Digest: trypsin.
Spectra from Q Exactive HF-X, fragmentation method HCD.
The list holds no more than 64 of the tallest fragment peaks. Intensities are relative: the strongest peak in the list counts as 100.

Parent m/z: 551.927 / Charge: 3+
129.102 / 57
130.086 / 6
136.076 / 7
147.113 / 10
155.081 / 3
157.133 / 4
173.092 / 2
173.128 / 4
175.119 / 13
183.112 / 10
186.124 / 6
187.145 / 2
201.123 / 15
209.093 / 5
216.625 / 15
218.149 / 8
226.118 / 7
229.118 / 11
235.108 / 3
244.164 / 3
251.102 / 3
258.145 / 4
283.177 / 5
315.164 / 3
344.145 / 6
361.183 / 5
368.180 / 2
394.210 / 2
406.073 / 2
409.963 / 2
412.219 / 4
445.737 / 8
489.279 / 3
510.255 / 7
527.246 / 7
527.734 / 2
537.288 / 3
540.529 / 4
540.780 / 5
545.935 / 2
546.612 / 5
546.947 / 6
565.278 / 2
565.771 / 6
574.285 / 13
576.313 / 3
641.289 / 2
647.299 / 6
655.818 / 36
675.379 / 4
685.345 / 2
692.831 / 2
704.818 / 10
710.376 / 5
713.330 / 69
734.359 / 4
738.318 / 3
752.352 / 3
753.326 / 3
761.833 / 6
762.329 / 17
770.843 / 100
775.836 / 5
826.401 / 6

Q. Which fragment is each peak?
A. Imm-Y 136.076; y1 175.119; int(KG) 186.124; a2 201.123; b2 229.118; int(KGE) 315.164; b3 344.145; y3 361.183; y7++ 445.737; y4 489.279; y8++ 510.255; y9-H2O++ 565.278; y9-NH3++ 565.771; y9++ 574.285; b10++ 647.299; y10++ 655.818; y11-NH3++ 704.818; y11++ 713.330; y6 734.359; y12-H2O++ 761.833; y12-NH3++ 762.329; y12++ 770.843

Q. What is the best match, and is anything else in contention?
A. LDDYQERMNKGER
Conf.: secure, 99%

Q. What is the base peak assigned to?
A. Ion y12++ is the peak at m/z 770.843: the last 12 residues (DDYQERMNKGER), charge 2+.

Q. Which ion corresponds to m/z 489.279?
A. Identity of m/z 489.279: y4 - the last 4 residues (KGER), charge 1+.

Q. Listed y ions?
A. y1, y3, y4, y6, y7, y8, y9, y10, y11 and y12.

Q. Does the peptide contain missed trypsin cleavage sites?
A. 2 in total, after R7 and K10.